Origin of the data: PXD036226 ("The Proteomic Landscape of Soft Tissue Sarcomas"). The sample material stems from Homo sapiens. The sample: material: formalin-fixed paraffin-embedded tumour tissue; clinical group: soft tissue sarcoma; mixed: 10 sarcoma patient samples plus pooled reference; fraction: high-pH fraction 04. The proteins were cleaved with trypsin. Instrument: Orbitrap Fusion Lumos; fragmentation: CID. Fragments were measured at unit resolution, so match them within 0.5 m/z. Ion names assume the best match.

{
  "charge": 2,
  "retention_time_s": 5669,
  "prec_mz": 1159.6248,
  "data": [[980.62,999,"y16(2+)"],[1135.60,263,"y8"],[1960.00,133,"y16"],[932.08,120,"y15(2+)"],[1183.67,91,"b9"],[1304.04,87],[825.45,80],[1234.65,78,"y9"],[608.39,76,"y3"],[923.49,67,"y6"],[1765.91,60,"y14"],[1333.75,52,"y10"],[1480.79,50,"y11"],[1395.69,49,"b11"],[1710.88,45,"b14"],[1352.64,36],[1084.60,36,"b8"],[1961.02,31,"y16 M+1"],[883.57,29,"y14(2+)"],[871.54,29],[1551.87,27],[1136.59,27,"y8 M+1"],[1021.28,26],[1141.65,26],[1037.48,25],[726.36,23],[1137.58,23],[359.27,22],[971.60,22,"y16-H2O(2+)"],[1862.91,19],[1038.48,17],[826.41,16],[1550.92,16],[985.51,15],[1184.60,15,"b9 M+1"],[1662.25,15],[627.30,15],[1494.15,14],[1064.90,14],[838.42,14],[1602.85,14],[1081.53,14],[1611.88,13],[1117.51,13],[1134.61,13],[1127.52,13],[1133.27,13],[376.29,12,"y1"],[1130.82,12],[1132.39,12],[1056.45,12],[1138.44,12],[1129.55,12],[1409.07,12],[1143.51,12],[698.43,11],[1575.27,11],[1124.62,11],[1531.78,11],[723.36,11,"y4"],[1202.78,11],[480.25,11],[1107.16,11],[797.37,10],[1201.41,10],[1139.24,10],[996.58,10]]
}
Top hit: [+229.1629]-EPPPGMFVVPDTVDMTK[+229.1629], 99%
Monoisotopic mass: 2317.2104 Da; Error: +10.6 ppm; Share of listed intensity explained: 73%; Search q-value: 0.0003